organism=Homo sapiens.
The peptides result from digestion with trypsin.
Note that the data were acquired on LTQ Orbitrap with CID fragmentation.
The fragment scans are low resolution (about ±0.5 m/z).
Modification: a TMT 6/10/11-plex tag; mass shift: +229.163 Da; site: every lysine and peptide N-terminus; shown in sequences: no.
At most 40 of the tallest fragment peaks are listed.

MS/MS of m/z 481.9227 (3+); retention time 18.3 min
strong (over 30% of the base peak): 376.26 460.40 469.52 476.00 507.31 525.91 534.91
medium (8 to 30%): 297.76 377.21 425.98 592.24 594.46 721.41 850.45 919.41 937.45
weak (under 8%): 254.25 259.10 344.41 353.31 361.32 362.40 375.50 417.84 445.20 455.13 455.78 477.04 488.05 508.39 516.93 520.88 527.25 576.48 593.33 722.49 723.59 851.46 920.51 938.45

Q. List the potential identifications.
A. ASGFEESMK 99%

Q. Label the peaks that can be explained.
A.
376.26	y1
507.31	y2
254.25	y2^2
594.46	y3
297.76	y3^2
445.20	b3
592.24	b4
721.41	b5
361.32	b5^2
850.45	b6
425.98	b6^2
937.45	b7
469.52	b7^2
534.91	b8^2
919.41	b7-H2O
460.40	b7-H2O^2
525.91	b8-H2O^2
476.00	precursor-H2O^3
377.21	y1 isotope
508.39	y2 isotope
593.33	b4 isotope
722.49	b5 isotope
851.46	b6 isotope
920.51	b7-H2O isotope
938.45	b7 isotope

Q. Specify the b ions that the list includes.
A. b3, b4, b5, b6, b7 and b8.

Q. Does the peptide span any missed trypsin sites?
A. None present.

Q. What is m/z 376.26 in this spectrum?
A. Assignment for m/z 376.26: y1, i.e. the last residue (K), charge 1+.